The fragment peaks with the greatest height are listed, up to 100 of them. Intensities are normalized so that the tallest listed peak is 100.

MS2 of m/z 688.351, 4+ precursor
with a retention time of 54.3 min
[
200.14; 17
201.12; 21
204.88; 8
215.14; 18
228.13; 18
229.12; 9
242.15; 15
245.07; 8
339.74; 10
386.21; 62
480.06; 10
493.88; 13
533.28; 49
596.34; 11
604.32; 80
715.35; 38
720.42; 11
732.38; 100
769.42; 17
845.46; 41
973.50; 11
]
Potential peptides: {"TLQSALNQGDFKDESSAILQAFPNR": "probable"}
Elemental formula: C119H188N34O41
Share of listed intensity explained: 81%
Bonds covered: 6 of 24
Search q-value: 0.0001
Protein's organism: Helicobacter pylori
Precursor neutral mass: 2749.375 Da
Peak assignments:
732.38	y6
604.32	y5
386.21	y3
533.28	y4
845.46	y7
715.35	y6-NH3
228.13	int(LN)
215.14	b2
200.14	int(LN-CO)
242.15	int(LQ)
596.34	b6-H2O
245.07	int(DE)

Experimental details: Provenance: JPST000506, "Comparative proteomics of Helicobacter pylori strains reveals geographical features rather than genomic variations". The sample: organism: Helicobacter pylori. Proteins were proteolysed with trypsin.